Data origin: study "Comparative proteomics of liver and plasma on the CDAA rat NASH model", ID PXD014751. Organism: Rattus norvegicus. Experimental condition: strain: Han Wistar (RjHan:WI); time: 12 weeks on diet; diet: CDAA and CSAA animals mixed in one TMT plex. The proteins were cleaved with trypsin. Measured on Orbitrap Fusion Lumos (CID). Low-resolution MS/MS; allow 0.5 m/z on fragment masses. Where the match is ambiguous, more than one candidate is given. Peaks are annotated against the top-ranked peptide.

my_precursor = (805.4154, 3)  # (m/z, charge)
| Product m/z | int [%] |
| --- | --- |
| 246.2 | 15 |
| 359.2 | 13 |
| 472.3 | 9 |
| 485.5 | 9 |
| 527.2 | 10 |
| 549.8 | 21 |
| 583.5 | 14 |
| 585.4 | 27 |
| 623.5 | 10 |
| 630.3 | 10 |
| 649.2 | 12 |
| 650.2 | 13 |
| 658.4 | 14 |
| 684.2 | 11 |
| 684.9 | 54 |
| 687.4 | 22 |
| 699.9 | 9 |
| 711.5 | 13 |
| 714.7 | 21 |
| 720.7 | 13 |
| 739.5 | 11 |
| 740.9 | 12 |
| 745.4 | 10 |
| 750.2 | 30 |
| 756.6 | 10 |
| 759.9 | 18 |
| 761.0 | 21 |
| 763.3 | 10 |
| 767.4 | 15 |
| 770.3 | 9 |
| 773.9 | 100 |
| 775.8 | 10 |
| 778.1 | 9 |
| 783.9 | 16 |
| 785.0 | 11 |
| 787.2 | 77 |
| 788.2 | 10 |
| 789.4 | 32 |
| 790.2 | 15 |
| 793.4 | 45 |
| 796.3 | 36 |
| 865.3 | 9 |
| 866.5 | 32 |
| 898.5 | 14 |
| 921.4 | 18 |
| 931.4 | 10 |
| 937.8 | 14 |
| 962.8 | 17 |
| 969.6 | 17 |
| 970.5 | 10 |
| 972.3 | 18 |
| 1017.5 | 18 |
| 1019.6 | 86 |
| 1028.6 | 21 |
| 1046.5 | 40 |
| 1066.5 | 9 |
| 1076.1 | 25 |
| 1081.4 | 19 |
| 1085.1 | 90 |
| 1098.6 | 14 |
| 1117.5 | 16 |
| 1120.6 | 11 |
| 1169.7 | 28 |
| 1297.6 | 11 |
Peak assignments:
246.2	y2 +AR
359.2	y3 +I
472.3	y4 +L
630.3	y6 +GT
687.4	y7 +G
931.4	y9 +DE
1046.5	y10 +D
1117.5	y11 +A
623.5	y12^2 +Q
898.5	b6
969.6	b7 +A
1098.6	b8 +E
1169.7	b9 +A
684.9	b11^2 +QA
921.4	b16^2
972.3	b17^2 +T
1028.6	b18^2 +L
1085.1	b19^2 +I
1120.6	b20^2 +A
1019.6	b18-H2O^2
1076.1	b19-H2O^2
970.5	b7 13C
Hits:
  (tmt)-NVQLDVAEAQADDEGGTLIAR	99%
Chemical formula: C98[13C]4H169N28[15N]O38
Share of listed intensity explained: 40%
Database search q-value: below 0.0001
Observed mass: 2413.224 Da